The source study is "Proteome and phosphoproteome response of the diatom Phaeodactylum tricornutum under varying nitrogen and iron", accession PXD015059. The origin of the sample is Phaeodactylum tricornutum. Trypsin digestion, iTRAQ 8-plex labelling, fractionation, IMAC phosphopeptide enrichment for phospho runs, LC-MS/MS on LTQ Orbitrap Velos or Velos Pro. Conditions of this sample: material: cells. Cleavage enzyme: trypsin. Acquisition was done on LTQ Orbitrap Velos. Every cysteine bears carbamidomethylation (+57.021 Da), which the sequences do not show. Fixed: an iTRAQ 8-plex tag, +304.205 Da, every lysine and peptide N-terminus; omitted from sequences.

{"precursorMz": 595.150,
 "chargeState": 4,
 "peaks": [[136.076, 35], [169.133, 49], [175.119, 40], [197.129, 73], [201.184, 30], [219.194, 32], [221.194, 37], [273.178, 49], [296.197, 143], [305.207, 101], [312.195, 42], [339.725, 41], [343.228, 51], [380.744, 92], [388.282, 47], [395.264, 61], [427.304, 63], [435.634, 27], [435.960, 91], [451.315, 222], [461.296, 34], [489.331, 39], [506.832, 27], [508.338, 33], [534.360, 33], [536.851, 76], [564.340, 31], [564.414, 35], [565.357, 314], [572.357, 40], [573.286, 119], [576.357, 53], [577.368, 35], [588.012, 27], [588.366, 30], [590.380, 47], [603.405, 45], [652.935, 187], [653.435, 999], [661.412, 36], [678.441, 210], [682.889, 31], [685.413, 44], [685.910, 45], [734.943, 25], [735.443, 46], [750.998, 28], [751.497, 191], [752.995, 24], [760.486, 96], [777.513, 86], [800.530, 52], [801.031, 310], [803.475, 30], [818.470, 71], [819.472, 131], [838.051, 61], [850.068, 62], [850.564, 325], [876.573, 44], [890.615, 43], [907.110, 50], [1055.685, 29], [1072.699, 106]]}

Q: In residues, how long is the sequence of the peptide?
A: Residues: 14.

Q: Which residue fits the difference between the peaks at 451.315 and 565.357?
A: The gap is 114.042, which matches asparagine (N), residue mass 114.043.

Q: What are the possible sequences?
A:
* ALTLGLKPVVVLNK | 99%

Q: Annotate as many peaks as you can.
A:
169.133 int(PV-CO)
197.129 int(PV)
296.197 int(PVV)
339.725 y3++
380.744 y4-NH3++
395.264 int(PVVV)
451.315 y1
489.331 b2
536.851 y7++
565.357 y2
590.380 b3
653.435 b7++
661.412 y3-NH3
678.441 y3
751.497 b9++
752.995 y8++
760.486 b5
777.513 y4
801.031 b10++
838.051 y10++
850.564 b11++
876.573 y5
907.110 b12++
1072.699 y7

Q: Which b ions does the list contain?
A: b2, b3, b5, b7, b9, b10, b11 and b12.

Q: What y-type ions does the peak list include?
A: y1, y2, y3, y4, y5, y7, y8 and y10.

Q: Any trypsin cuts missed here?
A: Missed sites: 0.

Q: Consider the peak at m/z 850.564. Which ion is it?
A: The peak at m/z 850.564 belongs to b11++, i.e. the first 11 residues (ALTLGLKPVVV), charge 2+.